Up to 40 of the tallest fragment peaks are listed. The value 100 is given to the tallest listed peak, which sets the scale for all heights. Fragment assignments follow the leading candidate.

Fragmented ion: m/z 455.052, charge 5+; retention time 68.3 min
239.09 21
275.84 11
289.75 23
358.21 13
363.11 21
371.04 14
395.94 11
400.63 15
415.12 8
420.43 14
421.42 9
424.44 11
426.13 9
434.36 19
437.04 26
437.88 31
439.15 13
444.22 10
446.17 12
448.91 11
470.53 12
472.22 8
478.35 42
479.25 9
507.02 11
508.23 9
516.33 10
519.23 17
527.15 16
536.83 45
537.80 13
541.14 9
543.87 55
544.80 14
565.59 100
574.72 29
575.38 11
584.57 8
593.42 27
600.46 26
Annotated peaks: 565.59 is y15+++ | 543.87 is y10++ | 536.83 is b9++ | 478.35 is y9++ | 593.42 is b10++ | 600.46 is y11++ | 289.75 is b5++ | 584.57 is b10-H2O++ | 472.22 is b8++
Assignment: [Carbamidomethyl]-VHNVAFAFELMLDGGLKKPK
How sure: very low
Not ruled out: VH[Carbamidomethyl]NVAFAFELMLDGGLKKPK (very low)
Precursor neutral mass: 2270.224 Da

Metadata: The peptides result from digestion with trypsin. Fragmentation = CID. Fragment masses are of low resolution, good to about 0.5 m/z.